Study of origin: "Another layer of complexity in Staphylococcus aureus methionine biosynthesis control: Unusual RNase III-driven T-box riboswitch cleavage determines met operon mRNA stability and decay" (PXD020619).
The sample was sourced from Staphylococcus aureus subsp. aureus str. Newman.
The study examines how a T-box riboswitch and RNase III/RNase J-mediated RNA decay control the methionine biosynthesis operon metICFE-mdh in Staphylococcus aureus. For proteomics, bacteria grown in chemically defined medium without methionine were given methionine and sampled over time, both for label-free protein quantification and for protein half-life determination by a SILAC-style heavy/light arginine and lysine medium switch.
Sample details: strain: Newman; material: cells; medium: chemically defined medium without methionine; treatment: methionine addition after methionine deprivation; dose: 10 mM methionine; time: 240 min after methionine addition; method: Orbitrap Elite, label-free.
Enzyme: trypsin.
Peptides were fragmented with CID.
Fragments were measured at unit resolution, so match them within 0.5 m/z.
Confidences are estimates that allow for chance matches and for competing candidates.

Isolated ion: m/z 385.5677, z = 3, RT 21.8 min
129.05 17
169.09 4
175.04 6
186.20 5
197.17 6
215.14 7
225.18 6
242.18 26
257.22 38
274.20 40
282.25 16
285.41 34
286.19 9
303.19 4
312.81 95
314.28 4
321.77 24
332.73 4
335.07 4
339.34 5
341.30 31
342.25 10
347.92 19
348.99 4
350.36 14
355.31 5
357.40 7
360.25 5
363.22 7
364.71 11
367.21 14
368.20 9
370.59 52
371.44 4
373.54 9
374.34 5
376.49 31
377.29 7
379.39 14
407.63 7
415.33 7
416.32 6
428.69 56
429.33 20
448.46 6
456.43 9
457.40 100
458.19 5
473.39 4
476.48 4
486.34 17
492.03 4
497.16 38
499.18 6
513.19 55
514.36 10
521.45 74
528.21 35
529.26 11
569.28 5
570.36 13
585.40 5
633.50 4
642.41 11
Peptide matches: no peptide assigned
Precursor neutral mass: 1153.681 Da